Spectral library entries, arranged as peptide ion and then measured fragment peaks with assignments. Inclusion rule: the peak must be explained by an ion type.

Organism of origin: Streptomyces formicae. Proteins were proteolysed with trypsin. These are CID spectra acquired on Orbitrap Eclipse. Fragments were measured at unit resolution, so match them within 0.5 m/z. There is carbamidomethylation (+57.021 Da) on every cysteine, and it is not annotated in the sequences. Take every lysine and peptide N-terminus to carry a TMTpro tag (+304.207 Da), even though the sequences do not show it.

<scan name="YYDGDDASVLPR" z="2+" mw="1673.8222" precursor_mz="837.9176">
<mz>1403.6 1272.6 1207.5 1191.5 1104.5 1033.4 1005.5 929.4 918.3 757.5 747.3 746.4 642.4 631.4 571.4 484.3 469.3 468.3 440.2 385.2</mz>
<abundance>12 4 10 5 10 64 11 72 42 55 45 97 100 9 11 5 8 44 7 4</abundance>
<annotation>"b10" "b9-H2O" "y11" "b8" "b7" "b6" "a6" "y9" "b5" "y7" "b3+i" "b3" "y6" "b2" "y5" "y4" "b1+i" "b1" "a1" "y3"</annotation>
</scan>
Confidence in the match: 0.99

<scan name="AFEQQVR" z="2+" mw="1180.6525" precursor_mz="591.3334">
<mz>1007.5 909.3 908.5 806.4 780.4 659.5 653.3 652.4 624.3 582.3 530.3 523.4 385.2 376.2 175.1</mz>
<abundance>49 4 27 44 18 11 4 100 4 56 91 24 5 30 37</abundance>
<annotation>"b6" "b5+i" "b5" "y6" "b4" "y5" "b3+i" "b3" "a3" "precursor-H2O²⁺" "y4" "b2" "y3-NH3" "b1" "y1"</annotation>
</scan>
Confidence in the match: 0.99